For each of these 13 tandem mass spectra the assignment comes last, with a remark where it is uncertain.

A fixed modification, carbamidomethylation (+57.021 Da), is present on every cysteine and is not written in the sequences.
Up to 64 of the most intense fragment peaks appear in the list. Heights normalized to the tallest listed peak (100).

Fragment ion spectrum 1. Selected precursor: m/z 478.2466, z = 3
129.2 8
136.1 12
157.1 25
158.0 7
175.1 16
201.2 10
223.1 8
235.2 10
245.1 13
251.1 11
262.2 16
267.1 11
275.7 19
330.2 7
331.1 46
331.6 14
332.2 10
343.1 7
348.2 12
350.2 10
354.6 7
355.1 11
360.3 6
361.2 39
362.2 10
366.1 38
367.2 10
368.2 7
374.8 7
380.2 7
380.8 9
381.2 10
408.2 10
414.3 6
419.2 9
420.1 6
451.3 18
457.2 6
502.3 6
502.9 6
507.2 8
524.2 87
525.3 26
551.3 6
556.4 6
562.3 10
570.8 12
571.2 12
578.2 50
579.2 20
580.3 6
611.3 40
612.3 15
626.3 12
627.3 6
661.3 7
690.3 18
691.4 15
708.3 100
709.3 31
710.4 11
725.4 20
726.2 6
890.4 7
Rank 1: VEHLVM[+15.9949]PSYVSR
Estimated confidence: 99%
Runners-up: none found
Calculated mass: 1431.7180 Da | Bond coverage: 8 of 11 | Protein: Capsular polysaccharide biosynthesis protein-like (Tery_3098, Q10ZU1) | Observed mass: 1431.718 Da
Assigned peaks:
- y1, 175.1
- y2, 262.2
- y3, 361.2
- y4, 524.2
- y5, 611.3
- y6, 708.3
- y6^2, 355.1
- b3, 366.1
- b5, 578.2
- b6, 725.4
- y1-18, 157.1
- y2-17, 245.1
- y4-17, 507.2
- y6-18, 690.3
- y7-18^2, 419.2
- b3-18, 348.2
- a2, 201.2
- a4, 451.3
- Imm-Y, 136.1
- y3 M+1, 362.2
- b3 M+1, 367.2
- y4 M+1, 525.3
- b5 M+1, 579.2
- y5 M+1, 612.3
- y6 M+1, 709.3
- b6 M+1, 726.2

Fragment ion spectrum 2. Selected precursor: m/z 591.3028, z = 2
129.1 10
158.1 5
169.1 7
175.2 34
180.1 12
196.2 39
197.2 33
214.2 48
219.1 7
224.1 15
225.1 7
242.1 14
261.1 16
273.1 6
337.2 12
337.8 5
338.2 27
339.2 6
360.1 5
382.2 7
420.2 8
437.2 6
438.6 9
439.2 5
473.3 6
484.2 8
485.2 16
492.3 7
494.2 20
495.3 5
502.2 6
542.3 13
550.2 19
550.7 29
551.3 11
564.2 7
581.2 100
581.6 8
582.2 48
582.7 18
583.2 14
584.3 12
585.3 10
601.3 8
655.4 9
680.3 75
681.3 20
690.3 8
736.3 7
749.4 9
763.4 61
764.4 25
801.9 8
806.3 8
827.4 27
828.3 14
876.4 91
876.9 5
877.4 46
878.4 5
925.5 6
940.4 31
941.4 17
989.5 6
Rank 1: QILM[+15.9949]VSGFDR
Estimated confidence: 99%
Runners-up: none found
Calculated mass: 1180.5910 Da | Bond coverage: 7 of 9 | Protein: Aspartate--tRNA(Asp/Asn) ligase (aspS, Q112K0) | Observed mass: 1180.591 Da
Assigned peaks:
- y1, 175.2
- y3, 437.2
- y4, 494.2
- y5, 581.2
- y6, 680.3
- y7, 827.4
- y8, 940.4
- b2, 242.1
- b4, 502.2
- b5, 601.3
- y1-17, 158.1
- y2-17, 273.1
- y3-17, 420.2
- y5-17, 564.2
- b2-18, 224.1
- b3-18, 337.2
- b3-17, 338.2
- b4-18, 484.2
- b4-17, 485.2
- b9-18, 989.5
- a2, 214.2
- y4 M+1, 495.3
- y6 M+1, 681.3
- y7 M+1, 828.3
- y8 M+1, 941.4

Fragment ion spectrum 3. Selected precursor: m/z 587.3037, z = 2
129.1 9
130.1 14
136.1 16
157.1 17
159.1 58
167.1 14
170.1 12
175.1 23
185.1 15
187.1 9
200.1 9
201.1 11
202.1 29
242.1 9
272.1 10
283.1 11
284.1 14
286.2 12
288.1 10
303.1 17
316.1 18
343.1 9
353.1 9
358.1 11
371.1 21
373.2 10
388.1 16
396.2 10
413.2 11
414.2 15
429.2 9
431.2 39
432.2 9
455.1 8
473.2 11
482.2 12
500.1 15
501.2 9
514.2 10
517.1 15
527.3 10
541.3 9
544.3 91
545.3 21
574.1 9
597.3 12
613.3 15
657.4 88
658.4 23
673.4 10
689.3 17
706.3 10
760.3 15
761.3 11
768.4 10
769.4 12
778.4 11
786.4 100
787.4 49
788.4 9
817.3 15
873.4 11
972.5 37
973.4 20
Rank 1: SNWEILQQR
Estimated confidence: 99%
Runners-up: none found
Calculated mass: 1172.5938 Da | Bond coverage: 7 of 8 | Protein: DUF3172 domain-containing protein (Tery_1118, Q116U4) | Observed mass: 1172.593 Da
Assigned peaks:
- y1, 175.1
- y2, 303.1
- y3, 431.2
- y4, 544.3
- y5, 657.4
- y6, 786.4
- y7, 972.5
- b2, 202.1
- b3, 388.1
- b4, 517.1
- y1-18, 157.1
- y3-18, 413.2
- y4-17, 527.3
- y6-18, 768.4
- y6-17, 769.4
- b3-17, 371.1
- b4-17, 500.1
- Imm-W, 159.1
- y3 M+1, 432.2
- y4 M+1, 545.3
- y5 M+1, 658.4
- y6 M+1, 787.4
- y7 M+1, 973.4

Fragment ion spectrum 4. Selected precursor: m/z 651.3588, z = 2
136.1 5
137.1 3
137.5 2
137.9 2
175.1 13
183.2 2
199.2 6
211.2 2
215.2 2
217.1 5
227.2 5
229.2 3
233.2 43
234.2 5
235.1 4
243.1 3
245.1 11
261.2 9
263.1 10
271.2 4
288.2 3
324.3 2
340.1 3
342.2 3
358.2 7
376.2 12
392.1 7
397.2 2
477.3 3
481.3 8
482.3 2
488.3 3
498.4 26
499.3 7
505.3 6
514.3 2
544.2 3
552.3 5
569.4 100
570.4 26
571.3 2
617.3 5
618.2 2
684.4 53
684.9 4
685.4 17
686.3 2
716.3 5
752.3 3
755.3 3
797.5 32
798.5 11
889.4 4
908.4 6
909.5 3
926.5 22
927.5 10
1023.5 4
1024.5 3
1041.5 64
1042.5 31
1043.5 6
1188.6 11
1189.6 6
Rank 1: LFDELDAPILR
Estimated confidence: 99%
Runners-up: none found
Calculated mass: 1300.7027 Da | Bond coverage: 9 of 10 | Protein: Transketolase, central region (Tery_5078, Q10UU3) | Observed mass: 1300.703 Da
Assigned peaks:
- y1, 175.1
- y2, 288.2
- y4, 498.4
- y5, 569.4
- y6, 684.4
- y7, 797.5
- y8, 926.5
- y9, 1041.5
- y10, 1188.6
- b2, 261.2
- b3, 376.2
- b4, 505.3
- y2-17, 271.2
- y4-17, 481.3
- y5-17, 552.3
- y8-18, 908.4
- y9-18, 1023.5
- b2-18, 243.1
- b3-18, 358.2
- a2, 233.2
- a4, 477.3
- y4-17 M+1, 482.3
- y4 M+1, 499.3
- y5 M+1, 570.4
- y7 M+1, 798.5
- y8 M+1, 927.5
- y9 M+1, 1042.5
- y10 M+1, 1189.6

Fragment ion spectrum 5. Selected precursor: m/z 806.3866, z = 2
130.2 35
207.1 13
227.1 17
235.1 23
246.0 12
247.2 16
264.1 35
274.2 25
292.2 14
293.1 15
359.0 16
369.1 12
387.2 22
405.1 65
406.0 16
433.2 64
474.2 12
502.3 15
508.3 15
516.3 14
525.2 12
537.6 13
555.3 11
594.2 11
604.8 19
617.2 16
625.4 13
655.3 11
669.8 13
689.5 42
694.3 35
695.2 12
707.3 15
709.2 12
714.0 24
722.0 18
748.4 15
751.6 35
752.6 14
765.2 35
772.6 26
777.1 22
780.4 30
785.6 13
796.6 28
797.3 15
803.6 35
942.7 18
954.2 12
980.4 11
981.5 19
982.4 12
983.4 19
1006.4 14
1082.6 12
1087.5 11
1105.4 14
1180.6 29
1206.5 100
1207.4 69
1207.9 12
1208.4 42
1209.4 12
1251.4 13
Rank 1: [-17.0265]-QSPHPTTQEDFTLK
Estimated confidence: 90%
Runners-up: none found
Calculated mass: 1610.7577 Da | Bond coverage: 6 of 13 | Protein: Uncharacterized protein (Tery_4623, Q10VX9) | Observed mass: 1610.759 Da
Assigned peaks:
- y4, 508.3
- y8, 981.5
- y9, 1082.6
- y12^2, 707.3
- b4, 433.2
- b11, 1251.4
- b10-17, 1087.5
- a4, 405.1
- a5, 502.3
- parent-18^2, 797.3
- y8 M+1, 982.4

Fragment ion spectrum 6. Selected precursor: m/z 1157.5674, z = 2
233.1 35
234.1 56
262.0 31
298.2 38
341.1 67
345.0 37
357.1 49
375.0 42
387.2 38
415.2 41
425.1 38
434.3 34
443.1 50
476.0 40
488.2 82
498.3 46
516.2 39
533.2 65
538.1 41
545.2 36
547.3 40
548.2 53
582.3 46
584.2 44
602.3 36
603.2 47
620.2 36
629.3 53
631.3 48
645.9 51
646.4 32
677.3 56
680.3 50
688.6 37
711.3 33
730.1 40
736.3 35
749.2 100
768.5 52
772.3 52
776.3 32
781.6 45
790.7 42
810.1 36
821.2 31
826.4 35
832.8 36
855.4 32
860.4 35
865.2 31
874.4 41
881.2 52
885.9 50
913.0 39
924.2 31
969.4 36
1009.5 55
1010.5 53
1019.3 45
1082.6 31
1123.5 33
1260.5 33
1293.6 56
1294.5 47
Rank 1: GTM[+15.9949]NLLFDIGNIFLEQEESK
Estimated confidence: 90%
Runners-up: none found
Calculated mass: 2313.1199 Da | Bond coverage: 7 of 19 | Protein: Nitrogenase iron-molybdenum cofactor biosynthesis protein NifE (nifEN, Q9KJL7) | Observed mass: 2313.120 Da
Assigned peaks:
- y2, 234.1
- y5, 620.2
- y6, 749.2
- y8, 1009.5
- y11, 1293.6
- b5, 533.2
- b6, 646.4
- y11 M+1, 1294.5

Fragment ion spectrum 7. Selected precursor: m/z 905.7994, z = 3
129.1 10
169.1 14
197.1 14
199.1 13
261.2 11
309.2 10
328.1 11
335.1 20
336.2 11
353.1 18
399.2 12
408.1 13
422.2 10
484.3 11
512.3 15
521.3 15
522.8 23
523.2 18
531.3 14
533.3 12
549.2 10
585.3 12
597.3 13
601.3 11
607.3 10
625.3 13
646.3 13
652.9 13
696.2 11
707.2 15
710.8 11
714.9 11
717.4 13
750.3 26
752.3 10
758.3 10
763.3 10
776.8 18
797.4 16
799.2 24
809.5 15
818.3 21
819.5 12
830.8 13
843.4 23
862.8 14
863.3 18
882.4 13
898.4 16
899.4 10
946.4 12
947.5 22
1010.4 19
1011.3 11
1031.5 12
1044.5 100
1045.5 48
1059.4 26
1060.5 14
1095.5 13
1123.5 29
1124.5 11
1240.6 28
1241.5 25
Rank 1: MDDKLM[+15.9949]LM[+15.9949]IPGPTPVPETALLAMAK
Estimated confidence: 70%
Runners-up: M[+15.9949]DDKLMLM[+15.9949]IPGPTPVPETALLAMAK (prob. 20%)
Localization is not certain.
Protein: Serine--glyoxylate transaminase (Tery_3167, Q10ZM9) | Observed mass: 2714.376 Da
Assigned peaks for the first candidate:
- y5, 533.3
- y6, 646.3
- y7, 717.4
- y8, 818.3
- y9, 947.5
- y10, 1044.5
- y10^2, 522.8
- y16^2, 797.4
- b6, 750.3
- b7, 863.3
- b8, 1010.4
- b9, 1123.5
- y1-18, 129.1
- y12 or b23-18^2, 1240.6
- y8 M+1, 819.5
- b8 M+1, 1011.3
- y10 M+1, 1045.5
- b9 M+1, 1124.5

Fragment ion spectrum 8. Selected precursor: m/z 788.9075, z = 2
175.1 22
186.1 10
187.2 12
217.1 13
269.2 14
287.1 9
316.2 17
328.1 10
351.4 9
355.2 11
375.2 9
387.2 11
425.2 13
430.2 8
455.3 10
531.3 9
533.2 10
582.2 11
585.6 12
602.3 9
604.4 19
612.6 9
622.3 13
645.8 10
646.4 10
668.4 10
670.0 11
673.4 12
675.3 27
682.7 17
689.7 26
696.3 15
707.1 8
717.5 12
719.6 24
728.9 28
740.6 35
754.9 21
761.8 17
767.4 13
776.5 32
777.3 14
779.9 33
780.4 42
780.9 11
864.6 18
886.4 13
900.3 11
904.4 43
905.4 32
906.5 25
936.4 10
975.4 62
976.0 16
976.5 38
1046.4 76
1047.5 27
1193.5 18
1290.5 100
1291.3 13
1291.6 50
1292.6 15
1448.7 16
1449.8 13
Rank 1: KGTPFAAQTAAESAAR
Estimated confidence: 99%
Runners-up: none found
Calculated mass: 1575.8005 Da | Bond coverage: 12 of 15 | Protein: Small ribosomal subunit protein uS11 (rpsK, Q110D0) | Observed mass: 1575.800 Da
Assigned peaks:
- y1, 175.1
- y5, 533.2
- y6, 604.4
- y7, 675.3
- y8, 776.5
- y9, 904.4
- y10, 975.4
- y11, 1046.4
- y12, 1193.5
- y13, 1290.5
- y13^2, 645.8
- y14^2, 696.3
- y15, 1448.7
- b2, 186.1
- b3, 287.1
- b5, 531.3
- b6, 602.3
- b7, 673.4
- y4-17, 387.2
- b3-18, 269.2
- parent-18^2, 779.9
- y8 M+1, 777.3
- y9 M+1, 905.4
- y11 M+1, 1047.5
- y15 M+1, 1449.8

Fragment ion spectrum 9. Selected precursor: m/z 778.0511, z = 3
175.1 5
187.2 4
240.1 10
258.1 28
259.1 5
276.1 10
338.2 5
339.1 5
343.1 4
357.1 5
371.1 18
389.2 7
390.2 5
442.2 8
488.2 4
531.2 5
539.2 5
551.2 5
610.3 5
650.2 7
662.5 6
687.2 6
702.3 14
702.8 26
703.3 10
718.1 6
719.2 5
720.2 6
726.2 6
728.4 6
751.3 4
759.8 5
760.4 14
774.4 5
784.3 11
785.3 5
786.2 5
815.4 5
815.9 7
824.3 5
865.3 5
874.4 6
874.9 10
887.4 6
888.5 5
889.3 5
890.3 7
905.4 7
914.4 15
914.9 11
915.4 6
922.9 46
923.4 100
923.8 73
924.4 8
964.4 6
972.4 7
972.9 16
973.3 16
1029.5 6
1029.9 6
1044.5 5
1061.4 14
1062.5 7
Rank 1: SSTIVPTQDNIDSAELSENRR
Estimated confidence: 99%
Runners-up: none found
Calculated mass: 2331.1302 Da | Bond coverage: 7 of 20 | Protein: Beta-lactamase-like (Tery_2865, Q110N6) | Observed mass: 2331.131 Da
Assigned peaks:
- y6, 774.4
- y9, 1061.4
- y12^2, 702.8
- y15^2, 874.9
- y16^2, 923.4
- y17^2, 972.9
- b3, 276.1
- b4, 389.2
- b5, 488.2
- y9-17, 1044.5
- b3-18, 258.1
- b4-18, 371.1
- y16-17^2 or y16-18^2, 914.4
- y9 M+1, 1062.5

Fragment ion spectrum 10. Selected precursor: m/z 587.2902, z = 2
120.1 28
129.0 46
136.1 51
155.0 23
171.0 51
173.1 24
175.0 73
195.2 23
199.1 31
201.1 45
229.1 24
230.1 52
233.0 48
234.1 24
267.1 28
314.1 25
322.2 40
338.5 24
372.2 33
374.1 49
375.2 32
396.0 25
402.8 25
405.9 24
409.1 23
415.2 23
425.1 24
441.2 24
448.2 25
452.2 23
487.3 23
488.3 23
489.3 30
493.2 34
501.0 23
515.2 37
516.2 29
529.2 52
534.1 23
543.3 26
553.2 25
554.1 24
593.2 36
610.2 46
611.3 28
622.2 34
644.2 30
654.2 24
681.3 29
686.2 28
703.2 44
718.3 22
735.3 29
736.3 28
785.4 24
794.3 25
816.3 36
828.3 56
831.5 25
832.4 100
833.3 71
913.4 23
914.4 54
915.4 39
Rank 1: VVM[+15.9949]FATGGYGR
Estimated confidence: 98%
Runners-up: none found
Calculated mass: 1172.5648 Da | Bond coverage: 6 of 10 | Protein: Succinate dehydrogenase flavoprotein subunit (Tery_2474, Q111Z1) | Observed mass: 1172.566 Da
Assigned peaks:
- y1, 175.0
- y4, 452.2
- y6, 610.2
- y7, 681.3
- y8, 828.3
- y9^2, 488.3
- b2, 199.1
- b4, 493.2
- a2, 171.0
- Imm-F, 120.1
- Imm-Y, 136.1

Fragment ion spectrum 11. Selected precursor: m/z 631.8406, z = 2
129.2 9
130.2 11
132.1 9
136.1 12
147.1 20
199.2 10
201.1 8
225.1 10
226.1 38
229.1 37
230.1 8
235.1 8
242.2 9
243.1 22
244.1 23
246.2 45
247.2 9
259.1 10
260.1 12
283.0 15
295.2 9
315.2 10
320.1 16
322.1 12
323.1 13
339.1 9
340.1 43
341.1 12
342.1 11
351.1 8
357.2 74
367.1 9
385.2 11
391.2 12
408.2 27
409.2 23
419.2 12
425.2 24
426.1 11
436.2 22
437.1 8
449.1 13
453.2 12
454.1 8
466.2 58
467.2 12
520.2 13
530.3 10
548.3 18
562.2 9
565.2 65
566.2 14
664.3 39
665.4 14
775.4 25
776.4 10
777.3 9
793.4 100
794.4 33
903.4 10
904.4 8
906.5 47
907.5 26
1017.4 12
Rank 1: GGNQIEVVGYVK
Estimated confidence: 99%
Runners-up: none found
Calculated mass: 1261.6667 Da | Bond coverage: 9 of 11 | Protein: Uncharacterized protein (Tery_4045, Q10XG5) | Observed mass: 1261.667 Da
Assigned peaks:
- y1, 147.1
- y2, 246.2
- y3, 409.2
- y4, 466.2
- y5, 565.2
- y6, 664.3
- y7, 793.4
- y8, 906.5
- b3, 229.1
- b4, 357.2
- b10, 1017.4
- y3-18, 391.2
- y5-17, 548.3
- y7-18, 775.4
- b4-18, 339.1
- b4-17, 340.1
- b5-17, 453.2
- a3, 201.1
- Imm-Y, 136.1
- y4 M+1, 467.2
- y5 M+1, 566.2
- y6 M+1, 665.4
- y7 M+1, 794.4
- y8 M+1, 907.5

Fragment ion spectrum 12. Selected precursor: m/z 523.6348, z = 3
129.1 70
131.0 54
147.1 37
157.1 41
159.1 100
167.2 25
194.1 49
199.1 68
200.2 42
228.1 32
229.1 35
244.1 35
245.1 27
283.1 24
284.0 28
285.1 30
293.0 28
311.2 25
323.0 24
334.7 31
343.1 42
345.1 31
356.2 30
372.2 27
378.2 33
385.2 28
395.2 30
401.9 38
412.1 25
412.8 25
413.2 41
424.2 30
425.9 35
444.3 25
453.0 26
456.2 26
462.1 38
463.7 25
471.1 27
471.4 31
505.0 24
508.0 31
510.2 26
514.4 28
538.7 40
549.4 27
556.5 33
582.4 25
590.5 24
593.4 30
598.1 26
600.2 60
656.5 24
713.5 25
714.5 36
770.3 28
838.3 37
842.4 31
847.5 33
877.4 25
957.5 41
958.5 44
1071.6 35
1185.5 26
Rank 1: SAILNLDELEVKPK
Estimated confidence: 99%
Runners-up: none found
Calculated mass: 1567.8821 Da | Bond coverage: 10 of 13 | Protein: DUF5655 domain-containing protein (Tery_3514, Q10YS0) | Observed mass: 1567.883 Da
Assigned peaks:
- y1, 147.1
- y2, 244.1
- y3, 372.2
- y4, 471.4
- y5, 600.2
- y6, 713.5
- y7, 842.4
- y8, 957.5
- b2, 159.1
- b4, 385.2
- y1-18, 129.1
- y7-18^2, 412.8
- b11-18^2, 590.5
- a2, 131.0

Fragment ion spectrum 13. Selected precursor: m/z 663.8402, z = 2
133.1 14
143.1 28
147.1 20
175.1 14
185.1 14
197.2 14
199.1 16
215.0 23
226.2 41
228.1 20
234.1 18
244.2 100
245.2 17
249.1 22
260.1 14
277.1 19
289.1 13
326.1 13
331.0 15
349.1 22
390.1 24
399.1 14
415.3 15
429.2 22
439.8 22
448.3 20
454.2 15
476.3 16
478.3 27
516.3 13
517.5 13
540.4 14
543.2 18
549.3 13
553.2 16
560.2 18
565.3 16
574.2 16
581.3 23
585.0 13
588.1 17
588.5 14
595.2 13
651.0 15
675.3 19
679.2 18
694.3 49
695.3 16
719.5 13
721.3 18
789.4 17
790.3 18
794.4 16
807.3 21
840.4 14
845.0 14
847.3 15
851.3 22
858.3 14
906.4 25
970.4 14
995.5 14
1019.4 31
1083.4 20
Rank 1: M[+15.9949]EITDHNLLPK
Estimated confidence: 99%
Runners-up: none found
Calculated mass: 1325.6649 Da | Bond coverage: 6 of 10 | Protein: Clostridial hydrophobic (Tery_2459, Q112A3) | Observed mass: 1325.666 Da
Assigned peaks:
- y1, 147.1
- y2, 244.2
- y6, 721.3
- b2, 277.1
- b3, 390.1
- b8, 970.4
- b9, 1083.4
- y2-18, 226.2
- b5-18, 588.1
- a2, 249.1

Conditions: Sample origin: Trichodesmium erythraeum IMS101. Trichodesmium erythraeum IMS101 was grown under replete, iron-limited, phosphorus-limited and Fe/P co-limited conditions. Cell lines had been selected under 380 or 750 ppm CO2 for about 7 years. The study compares label-free proteomes across nutrient and CO2 treatments with three biological replicates each. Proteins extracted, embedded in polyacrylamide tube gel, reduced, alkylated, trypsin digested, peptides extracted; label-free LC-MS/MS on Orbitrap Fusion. Sample conditions: strain: IMS101. The sample was digested using trypsin. The data come from Orbitrap Fusion. Fragment m/z values are accurate only to about 0.5.